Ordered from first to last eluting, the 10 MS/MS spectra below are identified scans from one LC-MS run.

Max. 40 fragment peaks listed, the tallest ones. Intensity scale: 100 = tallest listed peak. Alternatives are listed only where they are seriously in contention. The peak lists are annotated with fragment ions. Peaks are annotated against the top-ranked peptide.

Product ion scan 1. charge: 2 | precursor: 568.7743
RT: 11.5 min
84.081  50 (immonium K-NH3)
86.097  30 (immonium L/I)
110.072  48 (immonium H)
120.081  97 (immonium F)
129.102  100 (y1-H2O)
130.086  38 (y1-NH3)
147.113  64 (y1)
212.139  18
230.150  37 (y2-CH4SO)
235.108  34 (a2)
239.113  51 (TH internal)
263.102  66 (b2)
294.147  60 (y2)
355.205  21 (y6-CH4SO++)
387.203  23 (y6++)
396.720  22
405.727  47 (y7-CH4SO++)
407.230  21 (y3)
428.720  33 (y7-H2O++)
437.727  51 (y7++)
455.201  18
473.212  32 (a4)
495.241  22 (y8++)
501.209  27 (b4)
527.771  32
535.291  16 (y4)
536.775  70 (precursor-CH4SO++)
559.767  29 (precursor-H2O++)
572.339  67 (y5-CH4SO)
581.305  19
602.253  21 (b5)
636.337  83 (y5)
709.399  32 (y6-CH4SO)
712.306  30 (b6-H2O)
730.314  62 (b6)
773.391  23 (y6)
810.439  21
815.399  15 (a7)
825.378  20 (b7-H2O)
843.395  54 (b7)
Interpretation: FDTHTQIM(ox)K, 0.99

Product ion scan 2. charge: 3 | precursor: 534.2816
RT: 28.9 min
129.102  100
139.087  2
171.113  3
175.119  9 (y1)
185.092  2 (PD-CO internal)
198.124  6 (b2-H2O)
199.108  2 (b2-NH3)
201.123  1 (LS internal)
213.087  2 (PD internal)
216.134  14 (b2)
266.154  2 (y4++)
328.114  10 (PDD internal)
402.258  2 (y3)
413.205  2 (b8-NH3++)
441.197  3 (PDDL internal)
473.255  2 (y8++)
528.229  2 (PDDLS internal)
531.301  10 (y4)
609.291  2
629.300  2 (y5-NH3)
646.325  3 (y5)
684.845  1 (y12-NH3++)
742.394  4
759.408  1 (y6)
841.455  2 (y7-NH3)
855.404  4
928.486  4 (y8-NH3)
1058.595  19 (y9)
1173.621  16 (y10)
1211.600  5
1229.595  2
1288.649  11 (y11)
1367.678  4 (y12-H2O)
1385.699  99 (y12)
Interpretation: SKPDDLSVLDEARR, 0.99

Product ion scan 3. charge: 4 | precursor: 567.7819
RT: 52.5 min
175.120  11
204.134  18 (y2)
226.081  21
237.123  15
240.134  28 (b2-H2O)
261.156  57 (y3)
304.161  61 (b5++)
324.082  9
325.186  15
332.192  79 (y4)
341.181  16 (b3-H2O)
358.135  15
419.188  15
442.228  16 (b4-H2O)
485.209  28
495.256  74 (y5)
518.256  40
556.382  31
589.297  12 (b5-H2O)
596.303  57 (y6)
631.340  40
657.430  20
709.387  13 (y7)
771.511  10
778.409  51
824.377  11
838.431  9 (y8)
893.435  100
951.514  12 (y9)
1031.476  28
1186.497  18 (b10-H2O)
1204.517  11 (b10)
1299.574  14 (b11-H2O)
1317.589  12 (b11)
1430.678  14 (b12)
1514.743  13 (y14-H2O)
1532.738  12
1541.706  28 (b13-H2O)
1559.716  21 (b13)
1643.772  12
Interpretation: EKTTFEEDSHLLELTYAGGK, 0.99

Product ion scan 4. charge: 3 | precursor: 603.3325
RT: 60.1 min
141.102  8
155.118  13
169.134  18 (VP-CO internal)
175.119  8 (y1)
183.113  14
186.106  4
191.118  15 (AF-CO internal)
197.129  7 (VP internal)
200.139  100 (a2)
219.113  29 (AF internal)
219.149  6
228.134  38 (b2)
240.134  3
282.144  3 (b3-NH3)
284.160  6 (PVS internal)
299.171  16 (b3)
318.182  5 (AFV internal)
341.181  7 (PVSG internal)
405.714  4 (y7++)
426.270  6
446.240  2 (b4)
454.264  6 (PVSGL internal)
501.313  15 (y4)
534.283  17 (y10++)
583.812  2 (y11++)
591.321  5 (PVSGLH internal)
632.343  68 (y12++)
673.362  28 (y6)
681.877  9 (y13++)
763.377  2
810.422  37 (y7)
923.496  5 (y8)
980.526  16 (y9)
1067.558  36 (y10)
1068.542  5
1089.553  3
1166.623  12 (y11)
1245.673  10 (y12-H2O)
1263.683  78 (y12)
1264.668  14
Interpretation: NIAFVPVSGLHGDNLVR, 0.99

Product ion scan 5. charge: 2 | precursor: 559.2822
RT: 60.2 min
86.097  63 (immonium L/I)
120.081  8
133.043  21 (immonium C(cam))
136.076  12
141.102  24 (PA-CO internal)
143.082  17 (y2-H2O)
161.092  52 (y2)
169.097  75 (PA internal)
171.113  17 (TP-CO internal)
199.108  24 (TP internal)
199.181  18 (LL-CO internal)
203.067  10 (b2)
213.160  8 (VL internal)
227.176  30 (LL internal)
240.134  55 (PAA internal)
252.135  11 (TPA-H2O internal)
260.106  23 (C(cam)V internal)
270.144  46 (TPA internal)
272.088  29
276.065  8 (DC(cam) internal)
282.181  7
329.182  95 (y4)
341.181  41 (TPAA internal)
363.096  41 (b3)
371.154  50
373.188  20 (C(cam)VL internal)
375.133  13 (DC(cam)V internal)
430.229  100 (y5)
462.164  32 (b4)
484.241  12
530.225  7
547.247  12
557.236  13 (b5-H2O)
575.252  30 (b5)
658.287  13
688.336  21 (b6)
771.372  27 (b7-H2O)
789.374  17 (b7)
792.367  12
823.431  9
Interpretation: SDC(cam)VLLTPAAA, 0.99

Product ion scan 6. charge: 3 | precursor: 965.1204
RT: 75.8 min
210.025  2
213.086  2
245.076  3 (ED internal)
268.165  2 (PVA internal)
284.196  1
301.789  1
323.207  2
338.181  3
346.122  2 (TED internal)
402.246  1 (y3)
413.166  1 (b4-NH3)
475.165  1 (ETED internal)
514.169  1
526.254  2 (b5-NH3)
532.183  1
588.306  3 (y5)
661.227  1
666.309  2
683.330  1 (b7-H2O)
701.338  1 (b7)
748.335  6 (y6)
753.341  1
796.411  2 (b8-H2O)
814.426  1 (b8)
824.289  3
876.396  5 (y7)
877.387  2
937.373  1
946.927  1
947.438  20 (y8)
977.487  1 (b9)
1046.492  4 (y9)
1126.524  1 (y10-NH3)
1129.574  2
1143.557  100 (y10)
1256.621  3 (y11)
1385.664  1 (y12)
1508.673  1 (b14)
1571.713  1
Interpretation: QSVDISALYGETEDEIPVAQC(cam)GEQVR, 0.90

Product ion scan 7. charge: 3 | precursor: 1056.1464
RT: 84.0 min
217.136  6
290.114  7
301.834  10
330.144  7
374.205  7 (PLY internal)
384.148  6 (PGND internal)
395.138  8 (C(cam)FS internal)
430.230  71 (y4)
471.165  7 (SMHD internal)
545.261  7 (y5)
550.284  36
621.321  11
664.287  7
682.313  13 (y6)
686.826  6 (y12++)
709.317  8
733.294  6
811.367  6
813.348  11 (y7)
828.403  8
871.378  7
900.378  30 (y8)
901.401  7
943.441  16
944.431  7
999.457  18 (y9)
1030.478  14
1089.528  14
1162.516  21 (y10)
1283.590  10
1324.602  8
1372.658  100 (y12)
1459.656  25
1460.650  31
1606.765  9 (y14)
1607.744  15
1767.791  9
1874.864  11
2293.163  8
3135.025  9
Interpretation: MGQGPGNDLGLC(cam)SLC(cam)FSPLYVSMHDPEGK, 0.90

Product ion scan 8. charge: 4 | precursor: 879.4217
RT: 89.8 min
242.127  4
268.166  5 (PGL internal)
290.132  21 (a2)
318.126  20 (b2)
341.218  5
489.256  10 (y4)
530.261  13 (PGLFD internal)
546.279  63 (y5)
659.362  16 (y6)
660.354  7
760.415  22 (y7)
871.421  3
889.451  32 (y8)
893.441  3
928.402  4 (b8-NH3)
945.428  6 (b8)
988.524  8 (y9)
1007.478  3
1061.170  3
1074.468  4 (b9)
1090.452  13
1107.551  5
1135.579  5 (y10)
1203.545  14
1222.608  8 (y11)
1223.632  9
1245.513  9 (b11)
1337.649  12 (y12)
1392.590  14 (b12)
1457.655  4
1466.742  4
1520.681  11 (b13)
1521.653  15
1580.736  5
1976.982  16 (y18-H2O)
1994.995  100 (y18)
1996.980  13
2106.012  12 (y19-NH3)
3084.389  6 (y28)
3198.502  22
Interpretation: WMIGGREDENGFQPGLFDKDSFVETLGGWAR, 0.99

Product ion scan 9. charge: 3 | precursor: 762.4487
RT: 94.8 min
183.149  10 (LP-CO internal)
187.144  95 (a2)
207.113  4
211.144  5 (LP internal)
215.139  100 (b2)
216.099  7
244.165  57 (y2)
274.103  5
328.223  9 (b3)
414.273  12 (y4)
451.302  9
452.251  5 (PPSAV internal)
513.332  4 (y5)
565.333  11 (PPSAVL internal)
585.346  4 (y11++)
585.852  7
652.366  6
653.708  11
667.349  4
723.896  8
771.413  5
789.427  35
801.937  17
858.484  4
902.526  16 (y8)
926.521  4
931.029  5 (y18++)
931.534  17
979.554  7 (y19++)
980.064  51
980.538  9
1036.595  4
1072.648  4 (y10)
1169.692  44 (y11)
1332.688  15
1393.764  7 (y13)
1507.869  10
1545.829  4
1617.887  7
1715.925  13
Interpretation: TLLPPSAVLSHPGIFELVGLPK, 0.90

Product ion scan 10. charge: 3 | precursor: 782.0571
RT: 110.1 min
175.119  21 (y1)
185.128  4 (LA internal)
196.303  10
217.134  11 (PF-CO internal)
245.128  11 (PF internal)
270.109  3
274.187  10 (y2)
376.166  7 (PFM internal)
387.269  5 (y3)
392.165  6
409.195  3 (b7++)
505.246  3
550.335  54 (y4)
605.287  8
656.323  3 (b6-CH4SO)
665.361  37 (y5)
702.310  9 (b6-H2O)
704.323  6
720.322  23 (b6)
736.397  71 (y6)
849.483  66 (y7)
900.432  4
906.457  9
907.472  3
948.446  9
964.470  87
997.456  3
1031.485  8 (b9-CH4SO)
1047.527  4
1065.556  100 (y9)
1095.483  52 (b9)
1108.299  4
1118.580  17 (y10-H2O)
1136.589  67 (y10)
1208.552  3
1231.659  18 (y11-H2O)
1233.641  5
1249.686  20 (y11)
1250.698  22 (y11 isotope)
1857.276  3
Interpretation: M(ox)KESLDPFMLATDLADYLVR, 0.99

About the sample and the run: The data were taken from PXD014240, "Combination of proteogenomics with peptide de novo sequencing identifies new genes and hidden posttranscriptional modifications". Sample: Sordaria macrospora. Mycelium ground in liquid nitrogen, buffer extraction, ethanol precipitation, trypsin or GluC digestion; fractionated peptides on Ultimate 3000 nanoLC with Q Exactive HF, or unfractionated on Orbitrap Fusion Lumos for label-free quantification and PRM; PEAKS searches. The sample: strain: R19027 (wild type); genotype: wild type; genome: PRJNA391581; material: mycelium; time: 7 days; medium: BMM liquid medium; method: trypsin digestion, pH 8. Protease: trypsin.